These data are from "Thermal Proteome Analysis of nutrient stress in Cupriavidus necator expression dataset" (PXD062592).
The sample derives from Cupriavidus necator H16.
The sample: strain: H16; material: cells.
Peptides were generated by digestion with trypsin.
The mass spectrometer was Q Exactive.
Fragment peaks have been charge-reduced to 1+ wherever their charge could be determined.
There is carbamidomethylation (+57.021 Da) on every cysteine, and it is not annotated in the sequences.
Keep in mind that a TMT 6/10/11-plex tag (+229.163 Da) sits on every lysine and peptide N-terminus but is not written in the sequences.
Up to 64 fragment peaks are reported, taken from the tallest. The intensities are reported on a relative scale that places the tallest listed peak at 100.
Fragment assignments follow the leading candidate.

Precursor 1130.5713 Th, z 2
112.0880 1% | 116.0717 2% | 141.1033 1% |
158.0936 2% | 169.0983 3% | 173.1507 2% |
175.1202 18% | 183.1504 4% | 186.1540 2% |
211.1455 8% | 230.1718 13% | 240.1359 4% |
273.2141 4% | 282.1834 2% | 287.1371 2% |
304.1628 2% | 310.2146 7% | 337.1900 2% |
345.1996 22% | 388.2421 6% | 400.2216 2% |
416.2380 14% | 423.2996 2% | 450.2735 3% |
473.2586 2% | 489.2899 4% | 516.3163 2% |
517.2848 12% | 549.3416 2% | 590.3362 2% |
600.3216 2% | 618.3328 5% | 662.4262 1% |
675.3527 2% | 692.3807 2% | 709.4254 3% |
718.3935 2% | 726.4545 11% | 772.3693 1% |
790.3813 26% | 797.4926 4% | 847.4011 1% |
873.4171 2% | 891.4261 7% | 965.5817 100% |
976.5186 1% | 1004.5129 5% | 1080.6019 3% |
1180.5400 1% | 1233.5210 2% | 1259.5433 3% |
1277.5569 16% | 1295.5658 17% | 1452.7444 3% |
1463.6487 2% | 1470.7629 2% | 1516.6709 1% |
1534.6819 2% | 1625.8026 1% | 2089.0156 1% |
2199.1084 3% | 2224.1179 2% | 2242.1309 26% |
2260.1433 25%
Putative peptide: no reliable match